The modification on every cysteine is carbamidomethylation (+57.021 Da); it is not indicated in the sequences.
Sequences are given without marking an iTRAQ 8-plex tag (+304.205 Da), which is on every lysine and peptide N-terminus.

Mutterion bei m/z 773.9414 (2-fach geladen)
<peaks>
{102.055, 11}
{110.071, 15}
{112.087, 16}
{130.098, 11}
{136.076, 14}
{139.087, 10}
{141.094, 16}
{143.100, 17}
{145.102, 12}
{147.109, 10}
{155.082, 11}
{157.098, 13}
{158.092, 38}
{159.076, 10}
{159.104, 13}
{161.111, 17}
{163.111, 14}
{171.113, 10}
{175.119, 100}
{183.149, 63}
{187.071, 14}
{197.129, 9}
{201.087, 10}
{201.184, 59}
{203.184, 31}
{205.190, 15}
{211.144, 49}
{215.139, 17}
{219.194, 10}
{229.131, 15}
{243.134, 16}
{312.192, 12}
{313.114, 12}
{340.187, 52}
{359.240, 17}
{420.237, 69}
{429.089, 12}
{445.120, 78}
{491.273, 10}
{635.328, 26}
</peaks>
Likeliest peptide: DASGLTPLELAR
Assignment confidence: 0.90
Mods: only the fixed ones; Formula: C60[13C]7H115N18[15N]O22; Error: +0.9 ppm; Matched intensity: 38%; Bond coverage: 5 of 11; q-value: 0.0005; Protein: Cyclin-dependent kinase 4 inhibitor D (Cdkn2d, Q6P4Z7); Observed mass: 1545.868 Da; Stretches of unproven order: S3-G4, L5-E9, L10-A11
Peak labels:
Imm-E	102.06
Imm-R-NH3	112.09
y1-NH3	158.09
y1	175.12
y2-NH3	229.13
int. LTP	312.19
int. PLE	340.19
y3	359.24
b1	420.24
b2	491.27
b4	635.33

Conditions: The sample analysed here came from Rattus rattus. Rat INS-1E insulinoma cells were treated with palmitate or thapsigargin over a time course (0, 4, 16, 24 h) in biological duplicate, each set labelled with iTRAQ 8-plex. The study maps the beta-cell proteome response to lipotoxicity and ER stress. Recorded for this sample: material: INS-1E insulinoma cells; strain: INS-1E. Digestion was done with trypsin. Note that the data were acquired on LTQ Orbitrap Velos with HCD fragmentation.